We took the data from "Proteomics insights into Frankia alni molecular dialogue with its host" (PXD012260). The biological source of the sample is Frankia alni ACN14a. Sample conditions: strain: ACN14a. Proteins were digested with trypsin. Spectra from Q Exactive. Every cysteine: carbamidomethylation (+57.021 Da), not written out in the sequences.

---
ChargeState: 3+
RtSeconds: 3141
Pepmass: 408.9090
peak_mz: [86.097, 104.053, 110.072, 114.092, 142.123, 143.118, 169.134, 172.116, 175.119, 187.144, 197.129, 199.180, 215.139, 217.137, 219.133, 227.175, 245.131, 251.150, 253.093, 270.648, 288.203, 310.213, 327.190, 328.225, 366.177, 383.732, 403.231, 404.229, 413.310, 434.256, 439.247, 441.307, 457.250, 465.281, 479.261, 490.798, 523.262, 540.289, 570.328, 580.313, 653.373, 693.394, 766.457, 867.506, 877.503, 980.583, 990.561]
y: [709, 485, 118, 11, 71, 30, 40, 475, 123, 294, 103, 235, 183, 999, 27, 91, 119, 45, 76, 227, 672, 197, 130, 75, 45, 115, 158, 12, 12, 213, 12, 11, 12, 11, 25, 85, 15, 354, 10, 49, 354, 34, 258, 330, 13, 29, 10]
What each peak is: 175.119 = y1, 288.203 = y2, 403.231 = y3, 540.289 = y4, 270.648 = y4++, 653.373 = y5, 327.190 = y5++, 766.457 = y6, 383.732 = y6++, 867.506 = y7, 434.256 = y7++, 980.583 = y8, 490.798 = y8++, 245.131 = b2, 523.262 = y4-NH3, 217.137 = a2, 187.144 = IT-CO internal, 197.129 = IT-H2O internal, 199.180 = II-CO internal, 215.139 = IT internal, 227.175 = II internal, 251.150 = LH internal, 253.093 = HD internal, 310.213 = IIT-H2O internal, 328.225 = IIT internal, 366.177 = LHD internal, 441.307 = IITL internal, 465.281 = TLLH internal, 479.261 = LLHD internal, 86.097 = L/I immonium, 104.053 = M immonium, 110.072 = H immonium
Best hit: MIITLLHDLR
P(correct): 99%
Runners-up: none
Modified residues: none; Calculated monoisotopic mass: 1223.7060 Da; Protein's organism: Frankia alni; Measured neutral mass: 1223.705 Da; Residues whose order the peaks leave open: M1-I2